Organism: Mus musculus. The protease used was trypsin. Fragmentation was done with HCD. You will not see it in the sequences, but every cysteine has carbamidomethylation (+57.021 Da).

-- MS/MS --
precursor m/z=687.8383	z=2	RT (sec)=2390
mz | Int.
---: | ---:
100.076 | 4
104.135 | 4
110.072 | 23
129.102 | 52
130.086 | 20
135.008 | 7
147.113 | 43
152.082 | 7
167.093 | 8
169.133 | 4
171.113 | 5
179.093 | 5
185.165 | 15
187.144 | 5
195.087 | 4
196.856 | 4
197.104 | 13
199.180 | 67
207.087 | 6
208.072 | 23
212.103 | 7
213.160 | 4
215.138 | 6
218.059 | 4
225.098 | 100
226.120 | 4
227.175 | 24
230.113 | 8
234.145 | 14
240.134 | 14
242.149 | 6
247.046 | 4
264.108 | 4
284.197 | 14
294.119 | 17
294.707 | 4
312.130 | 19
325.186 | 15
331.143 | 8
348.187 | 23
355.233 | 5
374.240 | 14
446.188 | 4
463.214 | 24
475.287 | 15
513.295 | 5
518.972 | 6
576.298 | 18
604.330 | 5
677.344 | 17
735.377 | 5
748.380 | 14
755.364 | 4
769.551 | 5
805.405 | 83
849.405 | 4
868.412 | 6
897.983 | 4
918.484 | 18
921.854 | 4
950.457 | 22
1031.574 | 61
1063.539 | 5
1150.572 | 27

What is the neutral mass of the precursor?
1373.662 Da [(m/z − 1.00728) × 2].

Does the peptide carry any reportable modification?
None.

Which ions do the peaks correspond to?
y1 = 147.113, y4 = 374.240, y5 = 475.287, y6 = 604.330, y7 = 735.377, y8 = 849.405, y9 = 950.457, y10 = 1063.539, y11 = 1150.572, b2 = 225.098, b3 = 312.130, y1-H2O = 129.102, y1-NH3 = 130.086, b2-H2O = 207.087, b3-H2O = 294.119, a2 = 197.104, immonium H = 110.072

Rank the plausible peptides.
- SHSITNMETGGLK, probability 0.99

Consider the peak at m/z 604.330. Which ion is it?
The m/z 604.330 peak is y6, meaning the last 6 residues (ETGGLK), charge 1+.

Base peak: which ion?
Identity of m/z 225.098: b2 - the first 2 residues (SH), charge 1+.

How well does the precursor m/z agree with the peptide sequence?
Using the theoretical m/z of 687.8377, one obtains an error of +0.8 ppm.